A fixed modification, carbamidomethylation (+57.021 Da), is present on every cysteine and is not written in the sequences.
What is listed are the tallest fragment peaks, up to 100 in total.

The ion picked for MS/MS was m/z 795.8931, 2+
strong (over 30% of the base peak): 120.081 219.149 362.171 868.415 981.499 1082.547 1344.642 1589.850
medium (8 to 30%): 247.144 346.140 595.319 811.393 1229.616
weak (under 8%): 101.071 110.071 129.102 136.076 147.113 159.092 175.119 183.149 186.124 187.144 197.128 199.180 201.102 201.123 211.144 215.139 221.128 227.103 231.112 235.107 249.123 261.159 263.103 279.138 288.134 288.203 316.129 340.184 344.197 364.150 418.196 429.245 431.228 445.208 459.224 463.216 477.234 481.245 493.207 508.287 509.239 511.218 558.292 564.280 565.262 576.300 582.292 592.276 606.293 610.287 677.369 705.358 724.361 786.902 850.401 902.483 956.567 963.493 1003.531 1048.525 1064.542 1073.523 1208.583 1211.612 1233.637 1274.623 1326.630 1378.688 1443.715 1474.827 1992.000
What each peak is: 120.081 imm(F), 136.076 imm(Y), 175.119 y1, 187.144 internal-TI-CO, 197.128 internal-TI-H2O, 215.139 internal-TI, 219.149 a2, 221.128 internal-FT-CO, 231.112 internal-FT-H2O, 235.107 internal-DF-CO, 247.144 b2, 249.123 internal-FT, 263.103 internal-DF, 288.203 y2, 346.140 internal-DFT-H2O, 362.171 b3, 364.150 internal-DFT, 463.216 internal-VDFT, 477.234 internal-DFTI, 481.245 a4, 508.287 y4, 509.239 b4, 582.292 a5, 592.276 b5-H2O, 595.319 y5, 610.287 b5, 705.358 b6-H2O, 724.361 y6, 811.393 y7, 850.401 y8-H2O, 868.415 y8, 963.493 y9-H2O, 981.499 y9, 1064.542 y10-H2O, 1082.547 y10, 1211.612 y11-H2O, 1229.616 y11, 1326.630 y12-H2O, 1344.642 y12, 1443.715 y13
Proposed peptide: FVDFTIGSESGYIR
Probability: 99%
PTMs: none | Chemical formula: C73H107N17O23 | Error: -0.6 ppm | Matched intensity: 79% | Backbone bonds with an ion: 12 of 13 | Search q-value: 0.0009 | Observed mass: 1589.772 Da | Order not fixed by the main ion series: G11-Y12

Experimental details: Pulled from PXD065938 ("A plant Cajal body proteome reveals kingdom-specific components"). Taxonomy: Nicotiana benthamiana. Conditions of this sample: material: leaf nuclear fractions and isolated Cajal bodies; extract: fluorescence-activated sorted nuclei and particles, crosslink reversed; method: label-free, Orbitrap Exploris 480, top20 HCD; pooled peak list. Proteolysis: trypsin. Where isotope peaks gave a fragment's charge, it was converted to its singly charged m/z.